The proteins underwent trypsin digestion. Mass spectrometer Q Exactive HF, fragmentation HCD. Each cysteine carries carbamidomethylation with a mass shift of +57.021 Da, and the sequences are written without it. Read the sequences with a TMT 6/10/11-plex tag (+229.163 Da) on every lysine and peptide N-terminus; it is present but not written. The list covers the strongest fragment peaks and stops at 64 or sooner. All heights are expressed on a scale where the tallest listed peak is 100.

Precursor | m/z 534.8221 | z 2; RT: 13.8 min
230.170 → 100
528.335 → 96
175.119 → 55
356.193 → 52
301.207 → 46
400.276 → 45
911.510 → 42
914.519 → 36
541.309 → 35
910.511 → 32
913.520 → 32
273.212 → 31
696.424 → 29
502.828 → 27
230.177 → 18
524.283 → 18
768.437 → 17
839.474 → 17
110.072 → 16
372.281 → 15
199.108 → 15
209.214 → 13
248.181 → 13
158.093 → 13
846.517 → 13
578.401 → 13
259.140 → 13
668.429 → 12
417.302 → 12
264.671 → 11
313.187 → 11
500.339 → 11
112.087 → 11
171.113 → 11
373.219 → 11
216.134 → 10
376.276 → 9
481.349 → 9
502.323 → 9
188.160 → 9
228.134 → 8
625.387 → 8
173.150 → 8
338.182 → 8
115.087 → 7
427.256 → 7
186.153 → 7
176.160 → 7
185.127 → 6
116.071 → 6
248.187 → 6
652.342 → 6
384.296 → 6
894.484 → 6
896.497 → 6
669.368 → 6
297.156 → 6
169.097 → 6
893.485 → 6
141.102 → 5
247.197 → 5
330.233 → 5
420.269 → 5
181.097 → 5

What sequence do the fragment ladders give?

With m/z 534.8221 and charge 2+, the precursor has a neutral mass of 1067.630 Da.

Stepping through the y ions from the C-terminus, beginning from water plus a proton (19.018):
y1 175.119: +156.101 = R
y3 373.219: +198.100 = a gap that may be P + T (this step gives no order)
y5 541.309: +168.090 = a gap that may be A + P (this step gives no order)
y6 669.368: +128.059 = Q
y7 768.437: +99.069 = V
From the last y ion up to MH+: 300.20 = A with the terminal +229.16

Starting from a proton (1.007), the b series reads from the N-terminus:
b1 301.207: +300.200 = A with the terminal +229.16
b2 400.276: +99.069 = V
b3 528.335: +128.059 = Q
b4 625.387: +97.052 = P
b5 696.424: +71.037 = A
Gap from the last b ion to MH+ - H2O: 354.20 = an open gap

Combined: AVQPA[198.100 Da]R. These steps give only the mass of each gap.

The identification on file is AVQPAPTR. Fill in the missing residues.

198.100 Da is PT, whose residues add up to 198.100.
The whole peptide comes to 1067.629 Da, against 1067.630 measured.

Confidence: 99%
Peak identities: 175.119 [y1] | 373.219 [y3] | 541.309 [y5] | 669.368 [y6] | 768.437 [y7] | 301.207 [b1] | 400.276 [b2] | 528.335 [b3] | 625.387 [b4] | 696.424 [b5] | 158.093 [y1-NH3] | 259.140 [y2-NH3] | 356.193 [y3-NH3] | 524.283 [y5-NH3] | 652.342 [y6-NH3] | 273.212 [a1] | 372.281 [a2] | 500.339 [a3] | 668.429 [a5] | 141.102 [internal-PA-CO] | 169.097 [internal-PA] | 171.113 [internal-PT-CO] | 181.097 [internal-PT-H2O] | 199.108 [internal-PT] | 228.134 [internal-VQ] | 297.156 [internal-QPA] | 112.087 [R-NH3 immonium] | 230.170 [tag ion]